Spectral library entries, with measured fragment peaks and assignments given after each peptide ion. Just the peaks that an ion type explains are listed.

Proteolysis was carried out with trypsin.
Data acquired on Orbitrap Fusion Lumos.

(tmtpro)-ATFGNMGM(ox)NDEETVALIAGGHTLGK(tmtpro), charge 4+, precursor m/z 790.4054
{1270.786, 10.01} "y(10)"
{1157.702, 14.06} "y(9)"
{1044.604, 39.05} "y(8)"
{983.499, 21.55} "b(7)"
{973.581, 24.40} "y(7)"
{966.474, 13.68} "b(7)-NH3"
{926.480, 25.04} "b(6)"
{916.559, 10.62} "y(6)"
{900.518, 9.90} "y(15)^2"
{859.539, 11.73} "y(5)"
{835.994, 16.56} "y(14)^2"
{795.429, 80.40} "b(5)"
{771.474, 17.49} "y(13)^2"
{767.442, 13.27} "a(5)"
{762.470, 24.35} "y(13)-H2O^2"
{722.477, 22.63} "y(4)"
{681.391, 29.66} "b(4)"
{671.414, 28.04} "y(11)^2"
{635.898, 18.62} "y(10)^2"
{624.369, 21.31} "b(3)"
{621.426, 27.57} "y(3)"
{579.353, 15.06} "y(9)^2"
{522.811, 27.13} "y(8)^2"
{508.342, 42.55} "y(2)"
{487.292, 12.07} "y(7)^2"
{477.301, 21.85} "b(2)"
{451.319, 100.00} "y(1)"
{421.266, 7.82} "y(5)-H2O^2"
{376.252, 22.58} "b(1)"
{305.215, 17.37} "cleaved tag"
Match probability: 0.99

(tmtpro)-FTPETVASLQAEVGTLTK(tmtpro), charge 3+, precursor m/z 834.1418
{1250.690, 13.48} "b(9)"
{1137.601, 15.03} "b(8)"
{1119.595, 24.79} "b(8)-H2O"
{1050.577, 30.96} "b(7)"
{979.539, 30.27} "b(6)"
{922.585, 15.08} "y(6)"
{880.470, 35.89} "b(5)"
{862.460, 17.43} "b(5)-H2O"
{823.517, 47.36} "y(5)"
{779.424, 21.90} "b(4)"
{766.496, 14.14} "y(4)"
{665.450, 20.84} "y(3)"
{553.325, 32.30} "b(2)"
{552.365, 100.00} "y(2)"
{451.318, 61.38} "y(1)"
{329.145, 7.67} "int QAE"
{305.213, 9.45} "cleaved tag"
Match probability: 0.99

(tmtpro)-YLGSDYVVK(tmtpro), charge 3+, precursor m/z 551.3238
{1102.573, 2.25} "b(7)"
{1074.574, 1.11} "a(7)"
{1003.504, 20.76} "b(6)"
{975.510, 7.71} "a(6)"
{840.441, 100.00} "b(5)"
{822.428, 3.26} "b(5)-H2O"
{725.414, 6.02} "b(4)"
{707.402, 3.87} "b(4)-H2O"
{697.419, 1.25} "a(4)"
{649.456, 11.11} "y(3)"
{638.383, 11.83} "b(3)"
{581.361, 20.12} "b(2)"
{468.277, 33.25} "b(1)"
{451.319, 70.90} "y(1)"
{440.284, 4.63} "a(1)"
{373.171, 2.16} "int LGSD"
{305.214, 8.06} "cleaved tag"
{275.697, 1.55} "y(2)^2"
{260.087, 1.73} "int GSD"
{242.076, 3.42} "int GSD-H2O"
{136.075, 56.88} "Imm-Y"
Match probability: 0.99

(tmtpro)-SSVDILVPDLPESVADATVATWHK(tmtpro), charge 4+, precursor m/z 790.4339
{1815.952, 2.94} "y(14)"
{1589.859, 2.59} "y(12)"
{1502.822, 2.33} "y(11)"
{1403.753, 12.59} "y(10)"
{1332.719, 7.04} "y(9)"
{1217.692, 7.98} "y(8)"
{1146.654, 9.15} "y(7)"
{1071.060, 14.22} "y(17)^2"
{1045.606, 8.00} "y(6)"
{1018.606, 25.00} "b(7)"
{965.022, 3.94} "y(15)^2"
{946.539, 21.11} "y(5)"
{919.538, 52.54} "b(6)"
{908.478, 37.82} "y(14)^2"
{899.473, 4.30} "y(14)-H2O^2"
{875.502, 15.69} "y(4)"
{859.952, 4.68} "y(13)^2"
{806.455, 86.57} "b(5)"
{795.431, 8.50} "y(12)^2"
{778.459, 3.18} "a(5)"
{774.455, 14.18} "y(3)"
{751.916, 2.91} "y(11)^2"
{702.382, 8.59} "y(10)^2"
{693.371, 100.00} "b(4)"
{666.863, 4.90} "y(9)^2"
{639.295, 2.58} "int PDLPES"
{609.350, 4.77} "y(8)^2"
{605.988, 5.47} "y(14)^3"
{599.265, 6.95} "int PESVAD"
{588.376, 32.96} "y(2)"
{578.345, 7.90} "b(3)"
{573.830, 2.38} "y(7)^2"
{552.265, 3.71} "int PDLPE"
{484.239, 2.95} "int PESVA"
{479.276, 4.01} "b(2)"
{451.318, 21.06} "y(1)"
{413.202, 3.88} "int PESV"
{392.245, 3.06} "b(1)"
{326.170, 16.08} "int PDL"
{314.134, 7.50} "int PES"
{312.155, 2.44} "int VPD"
{305.213, 2.91} "cleaved tag"
{296.123, 4.30} "int PES-H2O"
{294.692, 3.45} "y(2)^2"
{227.102, 7.73} "int PE"
{213.086, 29.96} "int PD"
{199.107, 2.59} "int PE-CO"
{185.091, 3.89} "int PD-CO"
Match probability: 0.99

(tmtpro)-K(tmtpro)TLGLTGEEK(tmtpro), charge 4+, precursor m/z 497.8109
{867.470, 1.20} "y(5)"
{766.422, 8.38} "y(4)"
{748.416, 3.30} "y(4)-H2O"
{709.406, 5.10} "y(3)"
{704.935, 6.98} "b(8)^2"
{640.414, 16.59} "b(7)^2"
{631.911, 2.75} "b(7)-H2O^2 isotope"
{631.407, 2.50} "b(7)-H2O^2"
{611.903, 13.46} "b(6)^2"
{602.896, 2.97} "b(6)-H2O^2"
{580.361, 36.47} "y(2)"
{562.347, 10.60} "y(2)-H2O"
{561.380, 40.77} "b(5)^2"
{504.838, 100.00} "b(4)^2"
{476.327, 20.61} "b(3)^2"
{451.319, 59.13} "y(1)"
{419.785, 24.28} "b(2)^2"
{374.713, 2.09} "y(4)-H2O^2"
{369.261, 9.63} "b(1)^2"
{305.214, 9.95} "cleaved tag"
{288.119, 2.71} "int TGE"
{281.679, 12.29} "y(2)-H2O^2"
{226.163, 3.81} "y(1)^2"
{187.071, 8.34} "int GE"
{159.076, 8.09} "int TG"
Match probability: 0.99